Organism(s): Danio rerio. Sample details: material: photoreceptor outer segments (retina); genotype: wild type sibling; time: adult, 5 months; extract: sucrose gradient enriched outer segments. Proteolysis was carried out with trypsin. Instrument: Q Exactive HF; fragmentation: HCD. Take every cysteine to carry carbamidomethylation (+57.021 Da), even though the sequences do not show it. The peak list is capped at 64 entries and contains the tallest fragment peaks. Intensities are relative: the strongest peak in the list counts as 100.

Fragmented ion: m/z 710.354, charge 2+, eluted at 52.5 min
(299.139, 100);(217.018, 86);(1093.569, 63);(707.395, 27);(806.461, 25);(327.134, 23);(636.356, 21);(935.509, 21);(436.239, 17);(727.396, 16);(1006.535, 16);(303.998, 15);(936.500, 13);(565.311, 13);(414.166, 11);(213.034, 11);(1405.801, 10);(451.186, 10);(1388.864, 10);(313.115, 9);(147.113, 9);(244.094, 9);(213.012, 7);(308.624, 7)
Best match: YYSAEVASLTTSK 0.99
Chemical formula: C63H98N14O23; Explained intensity: 61%; Backbone bonds with an ion: 8 of 12; Taxon: Danio rerio; Observed mass: 1418.693 Da; Order not shown by the fragments: S8-L9, T10-S12
Fragment ions: y1 (147.113), a2 (299.139), b2 (327.134), b3 (414.166), y4 (436.239), y6 (636.356), y7 (707.395), y8 (806.461), y9 (935.509), y10 (1006.535), y11 (1093.569)